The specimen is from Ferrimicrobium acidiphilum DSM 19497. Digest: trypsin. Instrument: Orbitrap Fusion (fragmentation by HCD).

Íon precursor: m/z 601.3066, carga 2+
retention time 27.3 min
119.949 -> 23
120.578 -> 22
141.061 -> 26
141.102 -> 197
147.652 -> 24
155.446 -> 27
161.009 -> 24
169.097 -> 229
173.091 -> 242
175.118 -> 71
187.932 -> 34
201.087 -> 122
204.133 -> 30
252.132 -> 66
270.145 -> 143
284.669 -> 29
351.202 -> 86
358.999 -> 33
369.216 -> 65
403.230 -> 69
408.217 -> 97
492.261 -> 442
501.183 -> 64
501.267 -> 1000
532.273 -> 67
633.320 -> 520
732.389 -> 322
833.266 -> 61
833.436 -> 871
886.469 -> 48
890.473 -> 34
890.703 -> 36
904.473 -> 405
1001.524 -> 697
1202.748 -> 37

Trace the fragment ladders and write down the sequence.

Precursor at m/z 601.3066 and 2+, hence neutral mass 1200.599 Da.

The y series goes from the C-terminus, and its starting value is water plus a proton (19.018):
y1 175.118: +156.100 = R
y3 403.230: +228.112 = a gap that may be D + L/I, or E + V, or M + P (this step gives no order)
y4 532.273: +129.043 = E
y5 633.320: +101.047 = T
y6 732.389: +99.069 = V
y7 833.436: +101.047 = T
y8 904.473: +71.037 = A
y9 1001.524: +97.051 = P
Intact peptide (MH+) less the final y ion: 200.08 = a gap that may be A + E (this step gives no order)

From these steps alone: <200.08>PATVTE<228.112>R.

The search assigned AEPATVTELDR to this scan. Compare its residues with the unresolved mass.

Gap 200.08 -> AE (200.080)
Gap 228.112 -> LD (228.111)
Whole peptide: calculated 1200.599 Da, measured 1200.599.

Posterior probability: 99%
Assigned peaks:
- 175.118: y1
- 403.230: y3
- 532.273: y4
- 633.320: y5
- 732.389: y6
- 833.436: y7
- 904.473: y8
- 1001.524: y9
- 501.267: y9²⁺
- 201.087: b2
- 408.217: y7-H2O²⁺
- 886.469: y8-H2O
- 492.261: y9-H2O²⁺
- 173.091: a2
- 270.145: a3
- 141.102: internal-PA-CO
- 169.097: internal-PA
- 369.216: internal-PATV